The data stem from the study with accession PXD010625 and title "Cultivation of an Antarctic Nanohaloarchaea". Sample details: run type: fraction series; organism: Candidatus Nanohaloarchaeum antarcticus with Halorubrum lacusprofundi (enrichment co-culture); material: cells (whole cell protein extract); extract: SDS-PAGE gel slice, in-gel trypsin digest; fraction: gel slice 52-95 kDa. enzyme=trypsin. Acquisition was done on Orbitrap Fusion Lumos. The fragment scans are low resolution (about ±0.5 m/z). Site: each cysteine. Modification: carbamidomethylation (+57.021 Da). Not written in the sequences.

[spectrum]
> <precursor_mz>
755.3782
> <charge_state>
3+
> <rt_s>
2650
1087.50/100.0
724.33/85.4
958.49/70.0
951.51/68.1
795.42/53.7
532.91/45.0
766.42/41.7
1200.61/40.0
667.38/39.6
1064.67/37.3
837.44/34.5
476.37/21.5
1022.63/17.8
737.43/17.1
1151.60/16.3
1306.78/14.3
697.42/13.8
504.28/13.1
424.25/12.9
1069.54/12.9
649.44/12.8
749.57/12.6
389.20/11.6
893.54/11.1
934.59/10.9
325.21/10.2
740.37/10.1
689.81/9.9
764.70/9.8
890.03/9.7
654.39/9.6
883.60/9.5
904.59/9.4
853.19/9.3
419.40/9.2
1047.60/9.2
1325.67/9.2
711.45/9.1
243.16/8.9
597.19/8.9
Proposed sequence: NPIVGDAVANLLEYAGYDVDR (0.99)
Elemental formula: C100H154N26O34
Monoisotopic mass: 2263.1121 Da
Error: +0.3 ppm
Intensity explained: 77%
Precursor neutral mass: 2263.113 Da
Peak identities:
- b3, 325.21
- y3, 389.20
- b9^2, 419.40
- b4, 424.25
- b10^2, 476.37
- y4, 504.28
- b11^2, 532.91
- y5 or b7, 667.38
- y6, 724.33
- b8, 766.42
- y7, 795.42
- b9, 837.44
- y16-H2O^2, 883.60
- b10, 951.51
- y8, 958.49
- b11-NH3, 1047.60
- b11, 1064.67
- y9-H2O, 1069.54
- y9, 1087.50
- y10, 1200.61
- b13, 1306.78